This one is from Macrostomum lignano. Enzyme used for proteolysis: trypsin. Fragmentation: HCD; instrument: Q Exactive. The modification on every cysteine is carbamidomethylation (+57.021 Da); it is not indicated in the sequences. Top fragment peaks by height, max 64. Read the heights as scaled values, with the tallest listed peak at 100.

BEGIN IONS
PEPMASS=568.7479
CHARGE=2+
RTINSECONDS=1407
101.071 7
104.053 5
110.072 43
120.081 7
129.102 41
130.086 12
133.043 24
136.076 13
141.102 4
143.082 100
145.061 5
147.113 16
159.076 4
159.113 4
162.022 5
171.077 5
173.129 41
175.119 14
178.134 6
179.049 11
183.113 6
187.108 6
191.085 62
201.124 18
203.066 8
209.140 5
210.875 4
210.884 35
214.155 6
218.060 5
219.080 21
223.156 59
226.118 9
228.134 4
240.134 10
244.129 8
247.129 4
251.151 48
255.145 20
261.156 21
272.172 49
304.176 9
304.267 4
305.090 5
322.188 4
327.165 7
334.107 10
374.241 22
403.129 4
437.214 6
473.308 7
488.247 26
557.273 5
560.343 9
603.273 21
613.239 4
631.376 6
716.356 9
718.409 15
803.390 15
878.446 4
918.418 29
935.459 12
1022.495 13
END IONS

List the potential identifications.
SMDSIDSEPR
How sure: confident, 99%
Runners-up: none

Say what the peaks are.
imm. M (104.053), y_1 (175.119), a_2 (191.085), b_2 (219.080), y_2-NH3 (255.145), y_2 (272.172), b_3 (334.107), b_4-H2O (403.129), y_4 (488.247), y_5 (603.273), y_6 (716.356), y_7 (803.390), y_8 (918.418)

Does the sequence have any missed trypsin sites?
There are none.

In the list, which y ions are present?
y1, y2, y4, y5, y6, y7 and y8.